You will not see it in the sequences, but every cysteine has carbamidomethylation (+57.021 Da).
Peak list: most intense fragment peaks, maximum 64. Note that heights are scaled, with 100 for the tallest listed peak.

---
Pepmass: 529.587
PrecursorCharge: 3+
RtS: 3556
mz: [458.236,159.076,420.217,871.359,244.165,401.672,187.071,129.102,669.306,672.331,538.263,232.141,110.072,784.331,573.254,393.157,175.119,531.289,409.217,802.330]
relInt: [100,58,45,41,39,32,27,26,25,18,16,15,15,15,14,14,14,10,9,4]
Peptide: KYEDHEIVDPEGR
Confidence: 99%
Not ruled out: none found
PTMs: none | Chemical formula: C68H103N19O25 | Monoisotopic mass: 1585.7372 Da | Bond coverage: 5 of 12 | Protein match: Uncharacterized protein (PP_5516, A0A140FW71) | Protein positions: 29-41 | Protein's organism: Pseudomonas putida | Observed mass: 1585.739 Da | Order taken from the database: K1-E6, V8-D9, P10-E11
Annotated peaks: y1 = 175.119; y2 = 232.141; y4 = 458.236; y6 = 672.331; b6 = 802.330; b6²⁺ = 401.672; b6-H2O = 784.331; b6-NH3²⁺ = 393.157; b11-H2O²⁺ = 669.306; internal EG-CO = 159.076; internal EG = 187.071; immonium H = 110.072

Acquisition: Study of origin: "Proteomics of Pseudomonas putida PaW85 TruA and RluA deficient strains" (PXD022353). Organism of origin: Pseudomonas putida KT2440. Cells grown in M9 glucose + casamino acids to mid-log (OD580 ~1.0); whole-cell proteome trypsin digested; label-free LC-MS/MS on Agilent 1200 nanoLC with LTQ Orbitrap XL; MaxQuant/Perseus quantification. Experimental condition: strain: PaW85 (KT2440 isogenic); material: whole cells; genotype: truA deletion; medium: M9 glucose + casamino acids; time: mid-log phase. Protease: trypsin. The mass spectrometer used for acquisition was LTQ Orbitrap XL.